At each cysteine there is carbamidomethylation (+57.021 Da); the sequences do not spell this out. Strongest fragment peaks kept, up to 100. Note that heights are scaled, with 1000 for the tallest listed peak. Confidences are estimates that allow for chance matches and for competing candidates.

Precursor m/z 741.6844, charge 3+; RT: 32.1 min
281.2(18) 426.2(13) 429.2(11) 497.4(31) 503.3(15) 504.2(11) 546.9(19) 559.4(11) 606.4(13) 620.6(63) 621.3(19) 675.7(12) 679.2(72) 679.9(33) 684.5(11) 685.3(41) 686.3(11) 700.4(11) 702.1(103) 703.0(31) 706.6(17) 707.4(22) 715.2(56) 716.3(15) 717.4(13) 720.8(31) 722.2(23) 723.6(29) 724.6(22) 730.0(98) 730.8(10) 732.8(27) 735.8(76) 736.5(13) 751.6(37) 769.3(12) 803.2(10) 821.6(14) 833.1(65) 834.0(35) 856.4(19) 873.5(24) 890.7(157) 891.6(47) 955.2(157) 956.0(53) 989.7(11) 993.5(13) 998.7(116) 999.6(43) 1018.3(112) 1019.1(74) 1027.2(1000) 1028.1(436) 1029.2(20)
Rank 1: GIGSEDYVYFVHSYYAQPK (confidence 0.99)
Formula: C105H143N23O31; Monoisotopic mass: 2222.0320 Da; Mass error: -0.3 ppm; Share of listed intensity explained: 55%; Cleavages seen: 8 of 18; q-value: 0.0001; Source protein: Imidazole glycerol phosphate synthase subunit HisH (hisH, A0AAC9QS64); Organism: Eubacterium limosum; Precursor neutral mass: 2222.031 Da
Assignments: 1027.2 [y17++], 955.2 [y15++], 890.7 [y14++ or b15++], 998.7 [y16++], 1018.3 [y17-H2O++], 702.1 [y11++], 735.8 [p-H2O+++], 833.1 [y13++], 620.6 [y10++], 497.4 [y8++], 722.2 [b7+]

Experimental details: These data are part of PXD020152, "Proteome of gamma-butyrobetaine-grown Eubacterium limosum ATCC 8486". Sample species: Eubacterium limosum. Sample conditions: strain: ATCC 8486; genome: CP019962.1; material: cells; treatment: gamma-butyrobetaine as growth substrate; dose: 50 mM; medium: defined anaerobic low salt medium. Digested with trypsin. Spectra were acquired on Orbitrap Fusion. Fragment tolerance: 0.5 m/z.